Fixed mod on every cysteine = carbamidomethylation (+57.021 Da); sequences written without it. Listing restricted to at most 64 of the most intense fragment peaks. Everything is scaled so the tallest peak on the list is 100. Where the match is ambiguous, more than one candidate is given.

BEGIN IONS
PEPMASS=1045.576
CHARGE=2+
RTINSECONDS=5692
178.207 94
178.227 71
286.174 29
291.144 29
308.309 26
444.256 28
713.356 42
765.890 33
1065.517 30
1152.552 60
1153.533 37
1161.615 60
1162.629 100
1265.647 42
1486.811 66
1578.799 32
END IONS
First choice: VVSIIAELLSTK[GG]TDMVEK (75%); else VVSIIAELLSTKTDMVEK[GG] (15%)
The fragments leave the site open.
Protein match: Unconventional myosin-Id (MYO1D, O94832)
Protein's organism: Homo sapiens
Peak identities for the leading candidate:
b3 286.174
y8 1065.517
y9 1152.552
y10 1265.647
y13 1578.799

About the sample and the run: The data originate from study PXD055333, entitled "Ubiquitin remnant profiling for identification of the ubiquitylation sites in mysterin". The sample under study is from Homo sapiens. Sample conditions: strain: HEK293T; material: cells; genotype: mysterin wild type overexpression; extract: K-ε-GG ubiquitin remnant peptide enrichment. The peptides result from digestion with trypsin. Spectra were recorded on Orbitrap Fusion Lumos using HCD fragmentation.